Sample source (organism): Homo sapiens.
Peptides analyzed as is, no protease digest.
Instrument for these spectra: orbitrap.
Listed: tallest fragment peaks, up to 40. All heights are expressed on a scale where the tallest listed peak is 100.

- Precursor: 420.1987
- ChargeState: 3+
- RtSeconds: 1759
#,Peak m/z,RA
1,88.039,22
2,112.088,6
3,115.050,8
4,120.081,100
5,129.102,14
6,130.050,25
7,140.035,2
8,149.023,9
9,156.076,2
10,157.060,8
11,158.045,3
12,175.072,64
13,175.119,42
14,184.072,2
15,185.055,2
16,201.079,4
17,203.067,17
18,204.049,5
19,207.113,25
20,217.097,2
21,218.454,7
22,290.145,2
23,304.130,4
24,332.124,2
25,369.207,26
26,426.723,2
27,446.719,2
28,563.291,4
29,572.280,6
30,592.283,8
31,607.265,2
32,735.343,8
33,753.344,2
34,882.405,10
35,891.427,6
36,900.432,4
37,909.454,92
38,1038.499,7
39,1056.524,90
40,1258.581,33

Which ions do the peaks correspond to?
y1 +R (175.119), y2 +D (290.145), y5^2 +KYR (369.207), y6^2 +D (426.723), y7 +G (909.454), y8 +F (1056.524), y9^2 +S (572.280), b2 +DS (203.067), y4-NH3 (592.283), y7-NH3^2 (446.719), b2-H2O (185.055), b3-H2O (332.124), a1 (88.039), a2 (175.072), p (1258.581), int(DKYR) (563.291), immonium R-NH3 (112.088), immonium F (120.081)

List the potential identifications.
DSFGDKYRDR [0.99]

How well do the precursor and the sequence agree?
The theoretical value, m/z 420.1985, yields a relative error of +0.4 ppm.

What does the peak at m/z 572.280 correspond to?
Peak m/z 572.280 -> y9^2: the last 9 residues (SFGDKYRDR), charge 2+.

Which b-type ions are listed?
b2.